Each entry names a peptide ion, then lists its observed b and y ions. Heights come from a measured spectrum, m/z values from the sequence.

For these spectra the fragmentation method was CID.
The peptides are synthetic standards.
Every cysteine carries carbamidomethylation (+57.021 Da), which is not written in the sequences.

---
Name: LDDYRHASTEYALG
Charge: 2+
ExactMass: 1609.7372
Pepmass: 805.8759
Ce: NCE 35
mz_array: [594.768,634.307,653.314,663.310,676.299,691.820,711.818,740.346,749.334,768.360,871.406,948.442,958.438,1059.485,1188.528]
intensity_array: [6,2,2,3,17,4,100,3,3,57,5,1,3,1,5]
ion: ["b10²⁺","y11²⁺","y6","b5","b11²⁺","y12²⁺","b12²⁺","y7","y13²⁺","b13²⁺","b7","y9","b8","b9","b10"]

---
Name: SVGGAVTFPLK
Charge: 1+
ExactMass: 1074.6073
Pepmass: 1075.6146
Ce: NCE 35
mz_array: [357.250,372.188,471.256,504.318,572.304,605.366,704.434,719.372,775.471,816.425,832.493,889.514,929.509,988.583]
intensity_array: [76,8,13,79,10,100,32,30,12,8,19,90,15,5]
ion: ["y3","b5","b6","y4","b7","y5","y6","b8","y7","b9","y8","y9","b10","y10"]

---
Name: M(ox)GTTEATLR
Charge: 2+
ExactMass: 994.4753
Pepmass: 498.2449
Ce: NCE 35
mz_array: [205.064,288.203,306.112,389.251,460.288,536.202,589.330,690.378,791.426,848.447]
intensity_array: [73,18,27,36,45,9,36,100,18,9]
ion: ["b2","y2","b3","y3","y4","b5","y5","y6","y7","y8"]

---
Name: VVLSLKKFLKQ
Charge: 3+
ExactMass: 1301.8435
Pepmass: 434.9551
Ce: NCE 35
mz_array: [199.144,384.771,452.803,496.319,535.324,552.861,578.894,602.395]
intensity_array: [12,1,2,13,4,100,8,14]
ion: ["b2","b7²⁺","y7²⁺","y8²⁺","y4","y9²⁺","b10²⁺","y10²⁺"]

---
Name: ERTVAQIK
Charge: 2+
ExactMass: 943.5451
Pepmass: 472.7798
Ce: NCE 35
mz_array: [147.113,243.637,260.197,279.156,286.151,330.208,343.185,387.199,388.255,399.727,408.259,459.293,486.267,557.304,558.361,659.409,685.363,798.447,815.510]
intensity_array: [11,2,15,2,4,2,7,3,3,5,100,12,6,15,6,12,68,55,3]
ion: ["y1","b4²⁺","y2","b5²⁺","b2","y6²⁺","b6²⁺","b3","y3","b7²⁺","y7²⁺","y4","b4","b5","y5","y6","b6","b7","y7"]

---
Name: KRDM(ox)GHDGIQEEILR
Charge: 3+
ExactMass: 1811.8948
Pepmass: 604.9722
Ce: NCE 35
mz_array: [175.119,285.203,288.203,330.190,371.177,394.219,400.230,401.287,428.690,450.761,457.201,479.272,513.743,530.330,536.785,547.266,577.772,633.826,642.294,659.372,706.815,707.343,741.346,763.357,764.857,787.431,819.899,842.907,856.373,900.515,957.536,1026.479,1072.563]
intensity_array: [4,3,6,6,18,3,14,12,50,3,10,3,47,17,4,8,100,3,8,31,6,26,8,8,7,61,12,35,3,6,40,4,12]
ion: ["y1","b2","y2","y5²⁺","b6²⁺","y6²⁺","b3","y3","b7²⁺","y7²⁺","b8²⁺","y8²⁺","b9²⁺","y4","y9²⁺","b4","b10²⁺","y11²⁺","b11²⁺","y5","b12²⁺","y12²⁺","b6","b13²⁺","y13²⁺","y6","b14²⁺","y14²⁺","b7","y7","y8","b9","y9"]

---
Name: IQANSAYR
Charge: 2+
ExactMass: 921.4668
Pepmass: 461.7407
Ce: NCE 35
mz_array: [175.119,242.150,313.187,338.182,405.199,409.219,427.230,496.251,610.294,681.331,809.390]
intensity_array: [1,35,13,4,12,4,5,6,15,100,5]
ion: ["y1","b2","b3","y2","y7²⁺","y3","b4","y4","y5","y6","y7"]

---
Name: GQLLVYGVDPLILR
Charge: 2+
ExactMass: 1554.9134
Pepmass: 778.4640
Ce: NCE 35
mz_array: [288.203,299.171,401.287,412.255,413.263,511.324,514.371,523.306,572.840,611.424,629.382,674.387,685.924,726.451,731.409,749.953,825.519,830.477,882.541,945.504,1045.604,1144.672,1155.641,1257.757,1268.725,1381.809]
intensity_array: [6,6,5,8,2,26,1,1,1,32,9,35,7,46,12,15,21,29,76,15,100,28,6,8,8,6]
ion: ["y2","b3","y3","b4","y7²⁺","b5","y4","y9²⁺","y10²⁺","y5","y11²⁺","b6","y12²⁺","y6","b7","y13²⁺","y7","b8","y8","b9","y9","y10","b11","y11","b12","b13"]

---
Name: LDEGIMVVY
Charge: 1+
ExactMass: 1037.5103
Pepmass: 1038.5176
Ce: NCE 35
mz_array: [415.182,511.258,528.266,659.307,681.364,758.375,810.407,857.444]
intensity_array: [2,4,4,9,2,54,2,100]
ion: ["b4","y4","b5","b6","y6","b7","y7","b8"]

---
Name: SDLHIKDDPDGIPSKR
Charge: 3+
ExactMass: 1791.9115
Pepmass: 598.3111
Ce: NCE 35
mz_array: [175.119,244.153,329.206,347.698,386.719,390.246,435.246,453.209,462.725,487.299,492.759,511.251,550.273,566.293,568.765,614.320,653.817,657.404,670.862,694.388,739.392,745.860,772.431,795.934,809.415,869.484,924.442,1021.495,1136.522,1193.543,1306.627]
intensity_array: [3,13,11,2,2,6,62,10,15,100,6,4,2,16,11,9,33,17,10,2,9,1,6,4,7,12,49,4,6,1,3]
ion: ["y1","y4²⁺","y6²⁺","b6²⁺","y7²⁺","y3","y8²⁺","b4","b8²⁺","y4","y9²⁺","b9²⁺","y10²⁺","b5","b10²⁺","y11²⁺","b12²⁺","y6","y12²⁺","b6","y13²⁺","b14²⁺","y7","y14²⁺","b7","y8","b8","b9","b10","b11","b12"]

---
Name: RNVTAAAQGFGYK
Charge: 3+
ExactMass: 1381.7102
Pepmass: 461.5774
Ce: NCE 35
mz_array: [147.113,236.137,271.151,286.147,307.174,310.176,342.693,350.177,367.198,370.220,385.695,406.722,421.214,435.233,471.267,508.767,514.266,537.278,542.305,571.287,613.342,618.810,684.379,699.346,770.383,841.420,869.459,912.457]
intensity_array: [3,3,4,2,34,4,100,15,13,3,26,44,21,25,6,13,15,9,30,73,39,34,11,48,18,4,1,2]
ion: ["y1","b4²⁺","b2","y5²⁺","b6²⁺","y2","b7²⁺","y6²⁺","y3","b3","y7²⁺","b8²⁺","y8²⁺","b9²⁺","b4","b10²⁺","y4","b11²⁺","b5","y5","b6","b12²⁺","b7","y6","y7","y8","b9","y9"]

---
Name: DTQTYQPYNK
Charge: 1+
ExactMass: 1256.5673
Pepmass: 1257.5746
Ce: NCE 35
mz_array: [424.219,446.188,521.272,609.251,649.330,737.310,812.394,834.363,913.441,997.426,1041.500,1111.469,1142.548]
intensity_array: [3,3,100,3,5,6,10,2,16,6,4,4,53]
ion: ["y3","b4","y4","b5","y5","b6","y6","b7","y7","b8","y8","b9","y9"]